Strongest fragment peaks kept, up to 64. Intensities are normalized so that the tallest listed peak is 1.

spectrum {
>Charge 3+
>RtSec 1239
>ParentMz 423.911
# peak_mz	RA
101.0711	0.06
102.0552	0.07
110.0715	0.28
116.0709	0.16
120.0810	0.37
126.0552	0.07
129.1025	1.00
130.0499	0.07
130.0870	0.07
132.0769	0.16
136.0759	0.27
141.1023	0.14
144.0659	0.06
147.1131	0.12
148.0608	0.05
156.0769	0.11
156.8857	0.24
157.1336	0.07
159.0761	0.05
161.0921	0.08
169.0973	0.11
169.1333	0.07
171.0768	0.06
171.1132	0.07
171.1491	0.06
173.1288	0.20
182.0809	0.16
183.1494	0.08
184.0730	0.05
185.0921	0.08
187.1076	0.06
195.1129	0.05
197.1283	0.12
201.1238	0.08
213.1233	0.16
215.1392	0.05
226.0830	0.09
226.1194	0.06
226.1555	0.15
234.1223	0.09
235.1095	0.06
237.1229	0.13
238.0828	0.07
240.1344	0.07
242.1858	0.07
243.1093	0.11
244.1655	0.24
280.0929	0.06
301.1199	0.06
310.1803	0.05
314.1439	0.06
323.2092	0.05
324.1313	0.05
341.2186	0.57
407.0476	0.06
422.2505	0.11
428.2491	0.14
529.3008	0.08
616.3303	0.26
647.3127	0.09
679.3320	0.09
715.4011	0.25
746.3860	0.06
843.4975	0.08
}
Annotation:
mz,ion
147.1131,y1
244.1655,y2
341.2186,y3
171.1132,y3++
428.2491,y4
529.3008,y5
616.3303,y6
715.4011,y7
843.4975,y8
422.2505,y8++
243.1093,b2
314.1439,b3
129.1025,y1-H2O
130.0870,y1-NH3
226.1555,y2-H2O
323.2092,y3-H2O
226.0830,b2-NH3
101.0711,imm. Q
Suggested sequence: NQALKVSTSPPK
Certainty: confident
Modified residues: none; Molecular formula: C55H96N16O18; Calculated mass: 1268.7089 Da; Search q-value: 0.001; From protein: Death-associated protein 1 (LOC103518836, A0A1S3DJB6); Protein positions: 41-52; Protein's organism: Diaphorina citri; Neutral mass: 1268.711 Da; Order taken from the database: N1-Q2

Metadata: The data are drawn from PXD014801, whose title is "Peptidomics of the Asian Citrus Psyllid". Sample origin: Diaphorina citri. Undigested sample; no protease applied. Acquired on Orbitrap Fusion Lumos.